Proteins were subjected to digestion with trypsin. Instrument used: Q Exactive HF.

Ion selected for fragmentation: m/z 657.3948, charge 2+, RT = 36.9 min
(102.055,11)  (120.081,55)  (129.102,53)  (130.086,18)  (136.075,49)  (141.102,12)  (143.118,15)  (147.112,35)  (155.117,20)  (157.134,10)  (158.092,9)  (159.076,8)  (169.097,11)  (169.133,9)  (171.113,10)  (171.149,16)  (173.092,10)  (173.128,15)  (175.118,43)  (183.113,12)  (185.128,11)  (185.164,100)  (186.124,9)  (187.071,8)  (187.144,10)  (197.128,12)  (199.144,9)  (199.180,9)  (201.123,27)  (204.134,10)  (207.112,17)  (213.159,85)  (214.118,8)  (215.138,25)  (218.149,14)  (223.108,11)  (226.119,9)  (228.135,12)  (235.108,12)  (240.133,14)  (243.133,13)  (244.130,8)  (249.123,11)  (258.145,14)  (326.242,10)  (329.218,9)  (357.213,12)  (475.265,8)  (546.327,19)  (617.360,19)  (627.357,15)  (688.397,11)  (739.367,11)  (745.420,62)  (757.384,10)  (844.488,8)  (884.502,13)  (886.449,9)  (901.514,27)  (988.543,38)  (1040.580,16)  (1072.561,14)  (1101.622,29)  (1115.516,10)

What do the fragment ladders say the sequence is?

At charge 2+, a precursor m/z of 657.3948 gives a neutral mass of 1312.775 Da.

Start at 19.018 (water plus a proton) and follow the y series from the C-terminus:
y1 147.112: +128.094 = K
y2 218.149: +71.037 = A
y 546.327: +328.178 = a gap (residues unknown)
y 617.360: +71.033 = A
y 688.397: +71.037 = A
y 745.420: +57.023 = G
y 844.488: +99.068 = V
y 901.514: +57.026 = G
y 988.543: +87.029 = S
y 1101.622: +113.079 = L/I
Subtracting the last y ion from MH+: 212.16 = a gap that may be L/I + V (this step gives no order)

b series, N-terminal end first, starting from the mass of a proton (1.007):
b2 213.159: +212.152 = a gap that may be L/I + V (this step gives no order)
b3 326.242: +113.083 = L/I

These steps get as far as [gap 212.152]LSGVGAA[gap 328.178]AK, leaving the gaps open. Each L may be isoleucine.

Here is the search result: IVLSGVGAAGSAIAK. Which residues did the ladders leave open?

- IV: calculated 212.152, observed 212.152
- GSAI: calculated 328.175, observed 328.178
Peptide mass: 1312.771 Da (calculated).

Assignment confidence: 0.99
Ion assignments: 129.102 = y1-H2O | 130.086 = y1-NH3 | 147.112 = y1 | 157.134 = int AI-CO | 159.076 = int SA | 185.128 = int AI | 185.164 = a2 | 201.123 = y2-NH3 | 213.159 = b2 | 214.118 = int GVG | 218.149 = y2 | 226.119 = int SGV-H2O | 228.135 = int VGA | 240.133 = int LSG-H2O | 244.130 = int SGV | 258.145 = int LSG | 326.242 = b3 | 357.213 = int VLSG | 546.327 = y6 | 617.360 = y7 | 688.397 = y8 | 745.420 = y9 | 844.488 = y10 | 901.514 = y11 | 988.543 = y12 | 1101.622 = y13